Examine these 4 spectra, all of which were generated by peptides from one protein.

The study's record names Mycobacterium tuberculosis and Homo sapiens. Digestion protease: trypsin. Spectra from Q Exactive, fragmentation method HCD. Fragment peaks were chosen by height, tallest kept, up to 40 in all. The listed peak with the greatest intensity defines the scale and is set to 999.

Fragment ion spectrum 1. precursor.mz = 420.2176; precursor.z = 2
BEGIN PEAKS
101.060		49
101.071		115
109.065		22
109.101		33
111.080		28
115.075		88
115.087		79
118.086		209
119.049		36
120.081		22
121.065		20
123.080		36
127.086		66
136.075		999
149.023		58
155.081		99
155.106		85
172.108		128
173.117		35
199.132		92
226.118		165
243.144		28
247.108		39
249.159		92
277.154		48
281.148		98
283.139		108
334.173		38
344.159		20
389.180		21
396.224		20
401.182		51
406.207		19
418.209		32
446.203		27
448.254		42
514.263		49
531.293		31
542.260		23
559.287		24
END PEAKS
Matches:
1) YLGPQYV (prob. 85%)
2) anything else (prob. 15%)
Fragment ions: [(118.086, "y1"), (281.148, "y2"), (277.154, "b2"), (334.173, "b3"), (559.287, "b5"), (542.260, "b5-NH3"), (249.159, "a2"), (531.293, "a5"), (127.086, "int GP-CO"), (155.081, "int GP"), (226.118, "int PQ"), (283.139, "int GPQ"), (389.180, "int PQY"), (396.224, "int LGPQ"), (446.203, "int GPQY"), (101.071, "Q immonium"), (136.075, "Y immonium")]

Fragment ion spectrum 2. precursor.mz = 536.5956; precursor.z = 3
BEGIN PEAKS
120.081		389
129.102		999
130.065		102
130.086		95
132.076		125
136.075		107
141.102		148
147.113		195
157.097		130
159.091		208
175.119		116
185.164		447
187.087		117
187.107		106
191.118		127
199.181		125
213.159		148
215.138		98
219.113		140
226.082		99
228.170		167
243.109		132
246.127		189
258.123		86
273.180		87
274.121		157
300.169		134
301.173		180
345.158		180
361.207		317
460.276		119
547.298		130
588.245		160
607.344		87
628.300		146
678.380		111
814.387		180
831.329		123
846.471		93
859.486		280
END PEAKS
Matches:
1) C[Carbamidomethyl]LAENAGDVAFVKDV (prob. 99%)
Fragment ions: [(361.207, "y3"), (460.276, "y4"), (607.344, "y5"), (678.380, "y6"), (274.121, "b2"), (345.158, "b3"), (588.245, "b5"), (831.329, "b8"), (246.127, "a2"), (243.109, "int NAG"), (120.081, "F immonium")]

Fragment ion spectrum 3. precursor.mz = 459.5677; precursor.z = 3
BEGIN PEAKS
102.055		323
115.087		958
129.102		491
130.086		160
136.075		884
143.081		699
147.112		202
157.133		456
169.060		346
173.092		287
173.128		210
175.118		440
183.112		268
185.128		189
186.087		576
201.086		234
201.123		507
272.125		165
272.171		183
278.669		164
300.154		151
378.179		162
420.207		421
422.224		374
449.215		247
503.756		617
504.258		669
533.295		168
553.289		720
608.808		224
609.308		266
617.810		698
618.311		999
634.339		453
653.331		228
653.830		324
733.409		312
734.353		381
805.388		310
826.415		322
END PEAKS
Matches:
1) AAEVYGTERQPR (prob. 99%)
Fragment ions: [(175.118, "y1"), (272.171, "y2"), (278.669, "y4²⁺"), (422.224, "y7²⁺"), (503.756, "y8²⁺"), (553.289, "y9²⁺"), (617.810, "y10²⁺"), (653.331, "y11²⁺"), (143.081, "b2"), (272.125, "b3"), (826.415, "y7-NH3"), (608.808, "y10-H2O²⁺"), (115.087, "a2"), (173.092, "int AE-CO"), (201.086, "int AE"), (300.154, "int AEV"), (102.055, "E immonium"), (136.075, "Y immonium"), (504.258, "y8²⁺ M+1"), (609.308, "y10-H2O²⁺ M+1"), (618.311, "y10²⁺ M+1"), (653.830, "y11²⁺ M+1")]

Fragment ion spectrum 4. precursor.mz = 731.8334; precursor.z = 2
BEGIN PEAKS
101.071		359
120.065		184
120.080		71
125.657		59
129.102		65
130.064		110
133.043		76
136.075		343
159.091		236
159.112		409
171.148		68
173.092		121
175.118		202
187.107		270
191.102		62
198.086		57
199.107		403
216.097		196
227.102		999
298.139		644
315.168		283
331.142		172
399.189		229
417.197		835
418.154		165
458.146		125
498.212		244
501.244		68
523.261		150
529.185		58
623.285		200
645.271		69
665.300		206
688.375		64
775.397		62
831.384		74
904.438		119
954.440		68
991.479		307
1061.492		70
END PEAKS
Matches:
1) SVQWC[Carbamidomethyl]AVSQPEAT (prob. 99%)
Fragment ions: [(120.065, "y1"), (191.102, "y2"), (417.197, "y4"), (187.107, "b2"), (315.168, "b3"), (501.244, "b4"), (831.384, "b7"), (173.092, "y2-H2O"), (399.189, "y4-H2O"), (298.139, "b3-NH3"), (159.112, "a2"), (198.086, "int SQ-H2O"), (199.107, "int PE-CO"), (216.097, "int SQ"), (227.102, "int PE"), (331.142, "int C[Carbamidomethyl]AV"), (418.154, "int WC[Carbamidomethyl]A"), (101.071, "Q immonium"), (133.043, "C(cam) immonium"), (159.091, "W immonium")]

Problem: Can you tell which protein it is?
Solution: Lactotransferrin (LTF, P02788, Homo sapiens).

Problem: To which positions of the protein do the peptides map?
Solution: SVQWCAVSQPEAT (24-36), AAEVYGTERQPR (97-108), CLAENAGDVAFVKDV (553-567), YLGPQYV (681-687).

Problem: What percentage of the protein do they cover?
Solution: The coverage comes to 47 of 710 residues, or 7%.